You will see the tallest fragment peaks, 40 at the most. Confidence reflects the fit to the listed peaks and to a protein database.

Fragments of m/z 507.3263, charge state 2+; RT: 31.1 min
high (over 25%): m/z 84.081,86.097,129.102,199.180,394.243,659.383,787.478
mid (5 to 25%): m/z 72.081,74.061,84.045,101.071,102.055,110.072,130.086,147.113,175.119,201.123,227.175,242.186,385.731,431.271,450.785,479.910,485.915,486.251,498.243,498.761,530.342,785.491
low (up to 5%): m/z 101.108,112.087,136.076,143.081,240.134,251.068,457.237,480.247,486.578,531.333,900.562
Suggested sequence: IIKEVQKR
How sure: 0.99
Theoretical neutral mass: 1012.6393 Da; Explained intensity: 65%; Bonds covered: 6 of 7; From protein: FACT complex subunit SPT16 (SUPT16H, Q9Y5B9); Protein positions: 624-631; Order not shown by the fragments: Q6-K7
Explained peaks: 175.119 [y1] | 431.271 [y3] | 530.342 [y4] | 659.383 [y5] | 787.478 [y6] | 394.243 [y6^2] | 900.562 [y7] | 450.785 [y7^2] | 227.175 [b2] | 385.731 [y6-17^2] | 199.180 [a2] | 242.186 [int(IK)] | 72.081 [V immonium] | 84.045 [E-18 immonium] | 84.081 [K-17 immonium] | 86.097 [L/I immonium] | 101.071 [Q immonium] | 101.108 [K immonium] | 102.055 [E immonium] | 112.087 [R-17 immonium]

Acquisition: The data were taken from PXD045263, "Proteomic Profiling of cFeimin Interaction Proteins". Taxonomy: Homo sapiens. The sample: strain: HSkMC; material: skeletal muscle cells; genotype: overexpression of Flag-tagged cFeimin; treatment: adenoviral infection; bait Flag-cFeimin; time: 48 h differentiation; extract: anti-Flag (DYKDDDK) agarose pull-down; fraction: gel region 75-150 kDa. The digest was prepared with trypsin. Spectra from Orbitrap Fusion, fragmentation method HCD.